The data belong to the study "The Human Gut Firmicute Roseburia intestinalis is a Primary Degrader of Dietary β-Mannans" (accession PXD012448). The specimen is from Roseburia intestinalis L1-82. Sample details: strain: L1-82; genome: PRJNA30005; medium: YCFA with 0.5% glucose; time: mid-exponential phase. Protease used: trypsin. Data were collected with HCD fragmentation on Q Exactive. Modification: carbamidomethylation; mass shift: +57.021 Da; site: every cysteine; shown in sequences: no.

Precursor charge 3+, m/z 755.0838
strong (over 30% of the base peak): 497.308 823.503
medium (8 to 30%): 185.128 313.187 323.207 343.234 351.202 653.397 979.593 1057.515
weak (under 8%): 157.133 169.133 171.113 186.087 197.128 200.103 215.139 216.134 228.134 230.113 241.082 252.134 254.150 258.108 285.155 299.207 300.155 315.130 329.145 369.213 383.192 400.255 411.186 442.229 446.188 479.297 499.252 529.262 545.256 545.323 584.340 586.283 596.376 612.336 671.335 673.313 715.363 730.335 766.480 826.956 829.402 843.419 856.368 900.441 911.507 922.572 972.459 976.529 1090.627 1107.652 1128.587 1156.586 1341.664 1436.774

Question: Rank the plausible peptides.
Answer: LAQEGISKDDVQGVGIGVPGPVK
How sure: very strong

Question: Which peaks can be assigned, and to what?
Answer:
y3	343.234
y4	400.255
y5	497.308
y6	596.376
y7	653.397
y8	766.480
y9	823.503
y10	922.572
y11	979.593
y12	1107.652
y15	1436.774
y19++	911.507
b2	185.128
b3	313.187
b4	442.229
b5	499.252
b6	612.336
b10	1057.515
b10++	529.262
b11	1156.586
b13	1341.664
b13++	671.335
y12-NH3	1090.627
a2	157.133
a6	584.340
a11	1128.587
VP-CO internal	169.133
GI internal	171.113
QG internal	186.087
VP internal	197.128
AQ internal	200.103
SK internal	216.134
VQ internal	228.134
QE-CO internal	230.113
PGP internal	252.134
GVP internal	254.150
QE internal	258.108
VQG internal	285.155
EGI internal	300.155
QEG internal	315.130
AQE internal	329.145
VPGP internal	351.202
SKDD internal	446.188

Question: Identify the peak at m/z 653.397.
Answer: The identity of the m/z 653.397 peak is y7: the last 7 residues (GVPGPVK), charge 1+.

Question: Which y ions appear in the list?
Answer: y3, y4, y5, y6, y7, y8, y9, y10, y11, y12, y15 and y19.

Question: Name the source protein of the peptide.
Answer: Glucokinase (ROSINTL182_06685, C7G9V5), residues 74 to 96; it is shared, with other genes numbering 1.